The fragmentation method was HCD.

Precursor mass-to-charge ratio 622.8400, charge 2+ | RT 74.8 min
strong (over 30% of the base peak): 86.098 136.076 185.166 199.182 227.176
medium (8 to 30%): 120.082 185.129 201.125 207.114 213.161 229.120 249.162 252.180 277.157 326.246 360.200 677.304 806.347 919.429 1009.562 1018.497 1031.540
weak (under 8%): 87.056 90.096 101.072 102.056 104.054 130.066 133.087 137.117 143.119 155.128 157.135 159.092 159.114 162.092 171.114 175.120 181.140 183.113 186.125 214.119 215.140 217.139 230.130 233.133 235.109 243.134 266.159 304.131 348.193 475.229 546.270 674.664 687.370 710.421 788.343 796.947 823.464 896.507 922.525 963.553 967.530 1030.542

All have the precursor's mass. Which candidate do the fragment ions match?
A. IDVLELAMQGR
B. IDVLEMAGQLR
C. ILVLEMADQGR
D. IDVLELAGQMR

ILVLEMADQGR (C).

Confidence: very high
Peak assignments:
175.12 y1+ +R
360.20 y3+ +QG
475.23 y4+ +D
546.27 y5+ +A
677.30 y6+ +M
806.35 y7+ +E
919.43 y8+ +L
1018.50 y9+ +V
227.18 b2+ +IL
326.25 b3+ +V
788.34 y7-H2O+
199.18 a2+
185.17 int(LV-CO)
213.16 int(LV)
215.14 int(LE-CO)
243.13 int(LE)
86.10 Imm-L/I
101.07 Imm-Q
102.06 Imm-E
104.05 Imm-M